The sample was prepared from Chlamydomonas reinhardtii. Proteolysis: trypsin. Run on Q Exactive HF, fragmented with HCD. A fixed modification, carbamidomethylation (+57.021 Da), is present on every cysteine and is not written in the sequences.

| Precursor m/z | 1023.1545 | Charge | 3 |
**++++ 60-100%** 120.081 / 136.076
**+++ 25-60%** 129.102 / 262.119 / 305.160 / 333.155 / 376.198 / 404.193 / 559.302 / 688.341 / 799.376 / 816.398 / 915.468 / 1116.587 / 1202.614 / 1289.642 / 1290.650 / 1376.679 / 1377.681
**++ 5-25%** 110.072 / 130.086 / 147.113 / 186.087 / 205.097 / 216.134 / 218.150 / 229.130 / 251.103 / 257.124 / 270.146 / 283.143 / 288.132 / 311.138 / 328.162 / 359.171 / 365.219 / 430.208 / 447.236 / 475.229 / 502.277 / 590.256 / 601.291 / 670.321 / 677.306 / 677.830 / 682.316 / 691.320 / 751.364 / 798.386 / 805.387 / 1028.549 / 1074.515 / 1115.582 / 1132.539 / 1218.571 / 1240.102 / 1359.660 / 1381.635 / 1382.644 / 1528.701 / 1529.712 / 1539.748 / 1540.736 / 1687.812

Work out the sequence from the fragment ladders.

The precursor's neutral mass is 3066.442 Da, given m/z 1023.1545 and charge 3+.

y-ion ladder, read starting at the C-terminus, from H2O plus a proton (19.018):
y1 147.113: +128.095 = K
y2 218.150: +71.037 = A
y3 365.219: +147.069 = F
y4 502.277: +137.058 = H
y5 559.302: +57.025 = G
y6 688.341: +129.039 = E
y7 816.398: +128.057 = Q
y8 915.468: +99.070 = V
y9 1028.549: +113.081 = L/I
y10 1115.582: +87.033 = S
y11 1202.614: +87.032 = S
y12 1289.642: +87.028 = S
y13 1376.679: +87.037 = S
y14 1539.748: +163.069 = Y
Taking the last y ion from MH+ leaves 1527.70 = residues not identified by this step

b series, read from the N-terminus, beginning at a proton (1.007):
b2 205.097: +204.090 = a gap (could be F + G, in either order)
b3 262.119: +57.022 = G
b4 333.155: +71.036 = A
b5 404.193: +71.038 = A
b6 475.229: +71.036 = A
b7 590.256: +115.027 = D
b9 805.387: +215.131 = a gap (could be K + S, in either order)
b(n) 1074.515: +269.128 = residues not identified by this step
b(n) 1218.571: +144.056 = a gap (could be G + S, in either order)
b(n) 1381.635: +163.064 = Y
b(n) 1528.701: +147.066 = F

What the steps support is [204.090 Da]GAAAD[215.131 Da][269.128 Da][144.056 Da]YFYSSSSLVQEGHFAK; they leave the rest open. L = Leu or Ile.

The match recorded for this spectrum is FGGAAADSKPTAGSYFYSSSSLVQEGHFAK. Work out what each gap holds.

FG weighs 204.090, for the gap of 204.090.
SK weighs 215.127, for the gap of 215.131.
PTA weighs 269.138, for the gap of 269.128.
GS weighs 144.053, for the gap of 144.056.
Calculated mass 3066.436 Da; observed 3066.442 Da.

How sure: 99%
Peaks accounted for:
* 110.072 = imm. H
* 120.081 = imm. F
* 129.102 = y1-18
* 130.086 = y1-17
* 136.076 = imm. Y
* 147.113 = y1
* 186.087 = internal GGA
* 205.097 = b2
* 216.134 = internal SK
* 218.150 = y2
* 251.103 = internal SY
* 257.124 = internal GGAA
* 262.119 = b3
* 270.146 = internal PTA
* 283.143 = internal YF-28
* 305.160 = a4
* 311.138 = internal YF
* 333.155 = b4
* 365.219 = y3
* 376.198 = a5
* 404.193 = b5
* 447.236 = a6
* 475.229 = b6
* 502.277 = y4
* 559.302 = y5
* 590.256 = b7
* 682.316 = b15-18^2+
* 688.341 = y6
* 691.320 = b15^2+
* 798.386 = y7-18
* 799.376 = y7-17
* 805.387 = b9
* 816.398 = y7
* 915.468 = y8
* 1028.549 = y9
* 1074.515 = b12
* 1115.582 = y10
* 1116.587 = y10 isotope
* 1202.614 = y11
* 1218.571 = b14
* 1289.642 = y12
* 1290.650 = y12 isotope
* 1359.660 = y13-17
* 1376.679 = y13
* 1377.681 = y13 isotope
* 1381.635 = b15
* 1382.644 = b15 isotope
* 1528.701 = b16
* 1529.712 = b16 isotope
* 1539.748 = y14